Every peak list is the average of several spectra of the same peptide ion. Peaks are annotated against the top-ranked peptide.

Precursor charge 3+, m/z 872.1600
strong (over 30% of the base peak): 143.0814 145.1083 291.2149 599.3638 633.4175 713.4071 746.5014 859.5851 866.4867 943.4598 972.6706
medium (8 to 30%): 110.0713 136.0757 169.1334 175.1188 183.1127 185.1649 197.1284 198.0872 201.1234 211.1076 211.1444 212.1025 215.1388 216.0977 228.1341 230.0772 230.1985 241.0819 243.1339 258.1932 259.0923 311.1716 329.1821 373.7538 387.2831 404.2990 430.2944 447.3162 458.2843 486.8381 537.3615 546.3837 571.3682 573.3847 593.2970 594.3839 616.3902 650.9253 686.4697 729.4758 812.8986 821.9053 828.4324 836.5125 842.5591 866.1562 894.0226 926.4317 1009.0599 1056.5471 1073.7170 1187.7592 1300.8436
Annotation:
m/z 145.1083: tag ion
m/z 175.1188: y1
m/z 183.1127: internal LS-H2O
m/z 197.1284: internal TL-H2O
m/z 198.0872: internal NT-H2O
m/z 201.1234: internal LS
m/z 215.1388: internal TL
m/z 216.0977: internal NT
m/z 228.1341: internal NL
m/z 230.0772: internal ND
m/z 230.1985: a1
m/z 241.0819: internal EE-H2O
m/z 243.1339: internal LE
m/z 258.1932: b1
m/z 259.0923: internal EE
m/z 311.1716: internal LNT-H2O
m/z 329.1821: internal LNT
m/z 373.7538: y5++
m/z 430.2944: y6++
m/z 447.3162: y2
m/z 458.2843: a3
m/z 486.8381: y7++
m/z 537.3615: y8++
m/z 546.3837: y3
m/z 571.3682: a4
m/z 594.3839: y9++
m/z 599.3638: b4
m/z 616.3902: y4-NH3
m/z 633.4175: y4
m/z 650.9253: y10++
m/z 713.4071: b5
m/z 729.4758: y5-NH3
m/z 746.5014: y5
m/z 828.4324: b6
m/z 836.5125: y13++
m/z 842.5591: y6-NH3
m/z 859.5851: y6
m/z 866.1562: parent-H2O+++
m/z 866.4867: parent-NH3+++
m/z 894.0226: y14++
m/z 926.4317: b7-NH3
m/z 943.4598: b7
m/z 972.6706: y7
m/z 1056.5471: b8
m/z 1073.7170: y8
m/z 1187.7592: y9
m/z 1300.8436: y10
Peptide: (+144.10)-INNLNDDLEELNTLLLSVK(+144.10)R
Confidence: 0.99
Not ruled out: none found
Theoretical neutral mass: 2613.4581 Da | Explained intensity: 80% | Bond coverage: 16 of 19

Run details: The sample was taken from Plasmodium falciparum. The technique used to fragment the peptides was HCD.